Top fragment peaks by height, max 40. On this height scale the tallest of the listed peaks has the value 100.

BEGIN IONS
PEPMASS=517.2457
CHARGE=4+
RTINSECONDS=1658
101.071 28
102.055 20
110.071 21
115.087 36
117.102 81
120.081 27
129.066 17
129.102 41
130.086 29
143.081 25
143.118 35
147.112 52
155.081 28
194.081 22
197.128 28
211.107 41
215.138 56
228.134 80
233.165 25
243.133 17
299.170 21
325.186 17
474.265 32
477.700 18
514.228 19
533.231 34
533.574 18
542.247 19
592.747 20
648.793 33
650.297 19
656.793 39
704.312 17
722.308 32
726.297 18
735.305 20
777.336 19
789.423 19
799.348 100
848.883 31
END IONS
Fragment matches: 147.112 (y1); 474.265 (y5); 656.793 (y13++); 722.308 (y14++); 799.348 (y16++); 848.883 (y17++); 228.134 (b2); 299.170 (b3); 129.102 (y1-H2O); 130.086 (y1-NH3); 211.107 (b2-NH3); 325.186 (AVGP internal); 101.071 (imm(Q))
Sequence: VQAAVGPMTESLGQGQGQAAK, carrying a calcium ion in place of two protons (+37.947 Da) at an undetermined site
Reliability: tentative
Precursor neutral mass: 2064.954 Da

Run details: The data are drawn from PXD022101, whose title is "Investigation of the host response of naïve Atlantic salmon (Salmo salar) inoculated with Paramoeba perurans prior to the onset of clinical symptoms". Sample source (organism): Salmo salar. Recorded for this sample: material: blood serum. The digesting enzyme was trypsin. Peptides were fragmented with HCD and the spectra were recorded on Q Exactive.